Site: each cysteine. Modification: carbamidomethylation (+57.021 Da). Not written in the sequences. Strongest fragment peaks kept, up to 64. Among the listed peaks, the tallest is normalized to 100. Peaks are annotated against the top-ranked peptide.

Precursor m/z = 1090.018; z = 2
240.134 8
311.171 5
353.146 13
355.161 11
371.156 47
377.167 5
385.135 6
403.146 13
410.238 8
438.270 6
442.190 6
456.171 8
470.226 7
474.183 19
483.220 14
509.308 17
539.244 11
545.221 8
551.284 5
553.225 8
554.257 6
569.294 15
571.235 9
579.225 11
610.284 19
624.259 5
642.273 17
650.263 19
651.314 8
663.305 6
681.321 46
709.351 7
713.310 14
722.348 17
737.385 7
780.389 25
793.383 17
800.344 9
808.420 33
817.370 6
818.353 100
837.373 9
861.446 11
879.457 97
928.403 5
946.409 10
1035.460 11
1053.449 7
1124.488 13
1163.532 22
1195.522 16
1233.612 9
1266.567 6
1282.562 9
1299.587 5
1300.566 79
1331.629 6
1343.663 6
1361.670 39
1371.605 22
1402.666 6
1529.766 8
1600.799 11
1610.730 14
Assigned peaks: y4+ = 377.167 | y6+ +N(deam)S = 579.225 | y7+ +A = 650.263 | y9+ +PA = 818.353 | y10+ +Q = 946.409 | y13+ +PQE = 1300.566 | y14+ +A = 1371.605 | y17+ +PAA = 1610.730 | b6+ = 569.294 | b8+ +PA = 737.385 | b9+ +A = 808.420 | b10+ +A = 879.457 | b13+ +PQE = 1233.612 | b14+ +Q = 1361.670 | b16+ +PA = 1529.766 | b17+ +A = 1600.799 | y9-H2O+ = 800.344 | y10-H2O+ = 928.403 | y13-H2O+ = 1282.562 | b6-H2O+ = 551.284 | b10-H2O+ = 861.446 | b14-H2O+ = 1343.663 | internal PAA = 240.134 | internal PAAA = 311.171 | internal PQE = 355.161 | internal PGSE = 371.156 | internal AN(deam)SE = 403.146 | internal PAAN(deam)S = 442.190 | internal PQEQ = 483.220 | internal PGSEPA = 539.244 | internal PAAN(deam)SE = 571.235 | internal PQEQPA = 651.314
Peptide matches: {"VVPGSEPAAAPQEQPAAN(deam)SEAAS": "good"}
Modified residues: deamidation on N18 | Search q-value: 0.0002 | Neutral mass: 2178.021 Da | Residues the ladder does not order: V1-E6, P7-A8, P11-E13, P15-A16, N18-S19, E20-S23

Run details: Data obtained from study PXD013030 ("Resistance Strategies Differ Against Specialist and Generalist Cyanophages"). Recorded for this sample: organism: Synechococcus; treatment: cyanophage infection. The protein sample was treated with trypsin for digestion. MS/MS on Q Exactive, fragmentation by HCD.